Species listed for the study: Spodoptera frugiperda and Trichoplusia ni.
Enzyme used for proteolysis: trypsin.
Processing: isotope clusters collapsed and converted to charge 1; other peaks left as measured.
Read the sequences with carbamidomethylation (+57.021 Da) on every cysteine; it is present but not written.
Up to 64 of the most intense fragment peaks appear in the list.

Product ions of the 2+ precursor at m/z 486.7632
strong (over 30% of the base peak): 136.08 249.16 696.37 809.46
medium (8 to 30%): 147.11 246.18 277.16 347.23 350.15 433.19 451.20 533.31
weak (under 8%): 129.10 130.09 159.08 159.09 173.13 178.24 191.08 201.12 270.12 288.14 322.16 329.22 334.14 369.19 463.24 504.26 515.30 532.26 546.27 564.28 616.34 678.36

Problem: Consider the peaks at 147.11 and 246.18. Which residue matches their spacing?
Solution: Gap 99.07: valine (V), residue mass 99.07.

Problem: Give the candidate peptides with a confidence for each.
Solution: YLYWTVK - 99%

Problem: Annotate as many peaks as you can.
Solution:
136.08	immonium Y
696.37	y5
249.16	a2
809.46	y6
347.23	y3
533.31	y4
277.16	b2
433.19	int YWT-H2O
451.20	int YWT
350.15	int YW
246.18	y2
147.11	y1
322.16	int YW-CO
678.36	y5-H2O
129.10	y1-H2O
270.12	int WT-H2O
130.09	y1-NH3
159.09	immonium W
201.12	int TV
173.13	int TV-CO
288.14	int WT
463.24	int LYW
564.28	int LYWT
329.22	y3-H2O
515.30	y4-H2O

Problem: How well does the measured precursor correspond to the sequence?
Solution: m/z calculated: 486.7631. Resulting error: +0.2 ppm.

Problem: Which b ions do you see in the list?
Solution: b2.

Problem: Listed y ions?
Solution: y1, y2, y3, y4, y5 and y6.